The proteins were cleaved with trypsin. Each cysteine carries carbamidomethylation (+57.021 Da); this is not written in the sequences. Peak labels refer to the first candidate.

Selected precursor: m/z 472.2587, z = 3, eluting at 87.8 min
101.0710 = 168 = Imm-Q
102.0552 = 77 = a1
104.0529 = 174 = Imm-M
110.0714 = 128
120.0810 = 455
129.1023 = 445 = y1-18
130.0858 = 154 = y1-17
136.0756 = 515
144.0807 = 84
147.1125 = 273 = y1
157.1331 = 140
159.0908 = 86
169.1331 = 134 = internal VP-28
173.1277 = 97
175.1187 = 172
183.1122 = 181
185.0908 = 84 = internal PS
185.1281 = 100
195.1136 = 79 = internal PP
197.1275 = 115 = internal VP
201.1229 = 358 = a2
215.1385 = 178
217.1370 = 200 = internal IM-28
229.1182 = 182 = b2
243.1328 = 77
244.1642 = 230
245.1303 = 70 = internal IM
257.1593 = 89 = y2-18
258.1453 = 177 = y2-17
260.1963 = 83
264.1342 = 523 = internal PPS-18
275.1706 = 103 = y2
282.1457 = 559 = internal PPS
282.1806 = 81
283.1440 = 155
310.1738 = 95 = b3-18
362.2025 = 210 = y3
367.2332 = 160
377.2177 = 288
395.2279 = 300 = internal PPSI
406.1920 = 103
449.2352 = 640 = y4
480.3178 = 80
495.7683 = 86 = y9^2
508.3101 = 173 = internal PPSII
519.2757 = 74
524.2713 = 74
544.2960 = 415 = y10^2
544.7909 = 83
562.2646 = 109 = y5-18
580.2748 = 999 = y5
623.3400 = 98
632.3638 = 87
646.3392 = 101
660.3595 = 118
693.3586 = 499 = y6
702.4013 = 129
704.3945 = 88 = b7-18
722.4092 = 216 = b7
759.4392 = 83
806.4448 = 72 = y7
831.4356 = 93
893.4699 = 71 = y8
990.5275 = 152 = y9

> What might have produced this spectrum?
EVVPPSIIMSSQK, 0.99